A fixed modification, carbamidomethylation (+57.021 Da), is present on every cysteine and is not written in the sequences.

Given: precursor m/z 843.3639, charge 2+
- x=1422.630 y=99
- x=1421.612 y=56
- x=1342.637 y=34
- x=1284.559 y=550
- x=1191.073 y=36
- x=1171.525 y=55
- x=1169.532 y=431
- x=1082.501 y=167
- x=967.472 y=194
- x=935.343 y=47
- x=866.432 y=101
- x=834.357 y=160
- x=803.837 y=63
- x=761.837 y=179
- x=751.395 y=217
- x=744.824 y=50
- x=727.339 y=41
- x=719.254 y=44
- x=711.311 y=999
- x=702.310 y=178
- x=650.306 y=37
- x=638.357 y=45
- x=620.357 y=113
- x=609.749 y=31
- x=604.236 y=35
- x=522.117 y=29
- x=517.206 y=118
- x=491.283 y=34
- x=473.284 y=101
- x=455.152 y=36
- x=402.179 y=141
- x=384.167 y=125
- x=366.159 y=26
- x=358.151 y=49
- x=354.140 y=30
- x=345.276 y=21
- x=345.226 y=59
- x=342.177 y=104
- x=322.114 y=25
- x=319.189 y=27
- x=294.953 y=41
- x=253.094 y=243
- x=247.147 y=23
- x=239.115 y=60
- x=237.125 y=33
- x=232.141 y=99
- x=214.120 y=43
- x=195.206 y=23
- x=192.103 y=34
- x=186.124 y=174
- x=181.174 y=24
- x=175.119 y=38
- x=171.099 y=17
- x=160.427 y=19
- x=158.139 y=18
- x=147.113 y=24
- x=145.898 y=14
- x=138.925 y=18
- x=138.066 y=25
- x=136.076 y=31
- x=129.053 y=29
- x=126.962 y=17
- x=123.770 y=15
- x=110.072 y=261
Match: YTHDSN(deam)TDMFQIGR, 99%
Intensity explained: 76%; Backbone bonds with an ion: 12 of 13; Protein: E3 ubiquitin-protein ligase pellino homolog 1 (PELI1, Q96FA3); Protein positions: 91-104; Species: Homo sapiens; Measured neutral mass: 1684.713 Da; Residues whose order the peaks leave open: T7-D8
Matched peaks:
  175.119 y1
  232.141 y2
  345.226 y3
  473.284 y4
  620.357 y5
  751.395 y6
  967.472 y8
  1082.501 y9
  1169.532 y10
  1284.559 y11
  1421.612 y12
  711.311 y12^2
  761.837 y13^2
  402.179 b3
  517.206 b4
  604.236 b5
  935.343 b8
  702.310 y12-H2O^2
  384.167 b3-H2O
  237.125 a2
  834.357 parent-H2O^2
  239.115 internal TH
  253.094 internal HD
  354.140 internal THD
  455.152 internal HDSN(deam)
  110.072 H immonium
  136.076 Y immonium

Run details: Species of origin: Homo sapiens. Acquired with HCD fragmentation.